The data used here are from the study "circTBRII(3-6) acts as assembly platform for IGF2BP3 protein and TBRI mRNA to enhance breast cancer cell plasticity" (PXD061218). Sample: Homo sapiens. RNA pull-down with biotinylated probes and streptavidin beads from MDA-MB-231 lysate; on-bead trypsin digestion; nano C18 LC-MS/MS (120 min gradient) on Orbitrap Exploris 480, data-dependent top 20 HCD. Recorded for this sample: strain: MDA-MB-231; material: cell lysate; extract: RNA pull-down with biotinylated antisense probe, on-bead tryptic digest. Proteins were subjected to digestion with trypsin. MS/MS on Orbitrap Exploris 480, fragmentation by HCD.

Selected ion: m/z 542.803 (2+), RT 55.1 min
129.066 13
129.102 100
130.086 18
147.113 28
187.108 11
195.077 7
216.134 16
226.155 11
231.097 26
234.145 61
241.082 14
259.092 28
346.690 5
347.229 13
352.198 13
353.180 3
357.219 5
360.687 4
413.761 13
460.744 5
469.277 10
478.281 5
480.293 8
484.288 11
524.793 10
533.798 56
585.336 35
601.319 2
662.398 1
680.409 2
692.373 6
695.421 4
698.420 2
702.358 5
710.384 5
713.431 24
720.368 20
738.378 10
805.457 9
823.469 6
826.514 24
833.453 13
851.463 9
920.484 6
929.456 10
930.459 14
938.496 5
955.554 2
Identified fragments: 129.102: y1-H2O; 130.086: y1-NH3; 147.113: y1; 216.134: y2-H2O; 231.097: a2; 234.145: y2; 241.082: b2-H2O; 259.092: b2; 347.229: y3; 352.198: int. THI; 357.219: y6²⁺; 360.687: b6-H2O²⁺; 413.761: y7²⁺; 460.744: b8-H2O²⁺; 469.277: y8-H2O²⁺; 478.281: y8²⁺; 480.293: int. LKTH; 484.288: y4; 533.798: precursor-H2O²⁺; 585.336: y5; 601.319: b5; 695.421: y6-H2O; 710.384: a6; 713.431: y6; 720.368: b6-H2O; 738.378: b6; 823.469: a7; 826.514: y7; 833.453: b7-H2O; 851.463: b7; 920.484: b8-H2O; 938.496: b8; 955.554: y8
Putative IDs: {"EELKTHISK": "99%"}
Elemental formula: C47H81N13O16
Calculated monoisotopic mass: 1083.5924 Da
Backbone bonds with an ion: 8 of 8
Protein match: X-ray repair cross-complementing protein 6 (XRCC6, P12956)
Location: 562-570
Measured neutral mass: 1083.591 Da
Termini: one end was not made by the enzyme